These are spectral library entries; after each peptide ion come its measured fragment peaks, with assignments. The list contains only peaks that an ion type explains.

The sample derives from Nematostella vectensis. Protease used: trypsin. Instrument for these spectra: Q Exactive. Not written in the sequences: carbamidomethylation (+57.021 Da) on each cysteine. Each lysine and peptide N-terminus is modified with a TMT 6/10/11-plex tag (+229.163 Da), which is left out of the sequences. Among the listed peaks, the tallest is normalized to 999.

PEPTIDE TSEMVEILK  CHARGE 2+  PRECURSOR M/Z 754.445
102.055	47	imm(E)
230.169	999	tag ion
303.221	89	a1
331.217	205	b1
376.275	626	y1
418.250	62	b2
489.359	259	y2
519.297	63	a3
529.284	27	b3-H2O
547.290	232	b3
602.441	155	y3
650.338	33	a4
678.331	198	b4
731.485	114	y4
777.398	145	b5
830.551	61	y5
878.444	31	a6
906.440	264	b6
961.592	59	y6
1019.522	113	b7
1090.643	27	y7
1132.609	52	b8
1177.663	28	y8
Probability correct: 99%

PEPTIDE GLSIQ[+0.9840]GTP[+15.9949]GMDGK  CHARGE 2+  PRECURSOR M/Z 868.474
230.169	999	tag ion
287.191	117	b1
372.279	102	a2
376.274	143	y1
400.274	160	b2
433.296	593	y2
459.312	37	a3
487.306	262	b3
548.322	52	y3
572.394	97	a4
600.390	121	b4
701.440	34	a5
729.432	179	b5
786.458	125	b6
849.431	372	y6
887.502	187	b7
950.476	51	y7
1007.500	131	y8
1136.544	80	y9
1249.622	40	y10
1303.639	164	b11
1336.664	68	y11
Probability correct: 85%
Could also be: GLSIQ[+0.9840]GTPGM[+15.9949]DGK, 15%